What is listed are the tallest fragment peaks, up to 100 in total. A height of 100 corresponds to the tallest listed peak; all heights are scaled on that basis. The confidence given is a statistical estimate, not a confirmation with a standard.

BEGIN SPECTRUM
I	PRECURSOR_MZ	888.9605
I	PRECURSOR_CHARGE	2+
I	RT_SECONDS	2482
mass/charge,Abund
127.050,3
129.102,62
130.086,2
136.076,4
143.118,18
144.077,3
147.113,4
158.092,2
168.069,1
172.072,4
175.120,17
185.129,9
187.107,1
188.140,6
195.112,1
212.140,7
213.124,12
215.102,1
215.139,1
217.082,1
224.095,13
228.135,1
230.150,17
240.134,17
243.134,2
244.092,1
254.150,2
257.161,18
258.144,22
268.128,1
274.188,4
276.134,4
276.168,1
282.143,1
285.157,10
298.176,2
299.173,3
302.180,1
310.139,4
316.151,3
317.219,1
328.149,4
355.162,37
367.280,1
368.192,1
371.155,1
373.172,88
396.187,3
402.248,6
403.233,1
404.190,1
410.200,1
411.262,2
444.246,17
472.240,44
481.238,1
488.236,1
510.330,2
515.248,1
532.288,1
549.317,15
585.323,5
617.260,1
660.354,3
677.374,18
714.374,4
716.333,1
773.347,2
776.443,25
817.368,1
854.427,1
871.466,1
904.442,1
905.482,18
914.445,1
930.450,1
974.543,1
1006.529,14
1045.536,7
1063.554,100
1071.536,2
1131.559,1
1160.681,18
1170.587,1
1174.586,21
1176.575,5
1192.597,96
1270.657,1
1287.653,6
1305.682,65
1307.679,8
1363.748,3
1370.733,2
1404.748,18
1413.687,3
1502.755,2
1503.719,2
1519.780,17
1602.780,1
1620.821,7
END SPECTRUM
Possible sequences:
#1 [Carbamidomethyl]-VTDVIEGTEVQFQVR | good
Modifications: carbamidomethylation on the N-terminus
Formula: C77H125N21O27
Theoretical neutral mass: 1775.9054 Da
Explained intensity: 81%
Bond coverage: 14 of 14
Protein: Titin (Ttn, A2ASS6)
Precursor neutral mass: 1775.906 Da
Residues the ladder does not order: none
Ion assignments:
m/z 129.102: a1
m/z 158.092: y1-NH3
m/z 175.120: y1
m/z 187.107: int(DV-CO)
m/z 215.102: int(DV)
m/z 215.139: int(IE-CO)
m/z 217.082: int(TD)
m/z 228.135: int(VQ)
m/z 230.150: a2
m/z 240.134: b2-H2O
m/z 243.134: int(IE)
m/z 257.161: y2-NH3
m/z 258.144: b2
m/z 274.188: y2
m/z 276.134: int(QF)
m/z 316.151: int(TDV)
m/z 355.162: b3-H2O
m/z 373.172: b3
m/z 402.248: y3
m/z 404.190: int(QFQ)
m/z 444.246: y7-H2O++
m/z 472.240: b4
m/z 532.288: y9++
m/z 549.317: y4
m/z 585.323: b5
m/z 660.354: y5-NH3
m/z 677.374: y5
m/z 714.374: b6
m/z 776.443: y6
m/z 854.427: b8-H2O
m/z 905.482: y7
m/z 1006.529: y8
m/z 1045.536: y9-H2O
m/z 1063.554: y9
m/z 1174.586: y10-H2O
m/z 1192.597: y10
m/z 1287.653: y11-H2O
m/z 1305.682: y11
m/z 1404.748: y12
m/z 1502.755: y13-NH3
m/z 1503.719: b13
m/z 1519.780: y13
m/z 1602.780: b14
m/z 1620.821: y14

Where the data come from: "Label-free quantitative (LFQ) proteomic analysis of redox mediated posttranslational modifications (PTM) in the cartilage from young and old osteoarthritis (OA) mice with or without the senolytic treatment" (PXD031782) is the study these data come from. Sample origin: Mus musculus. Conditions of this sample: strain: C57BL/6; material: knee joint cartilage; health: osteoarthritis (anterior cruciate ligament transection). The proteins were cleaved with trypsin. MS/MS acquired on Q Exactive HF.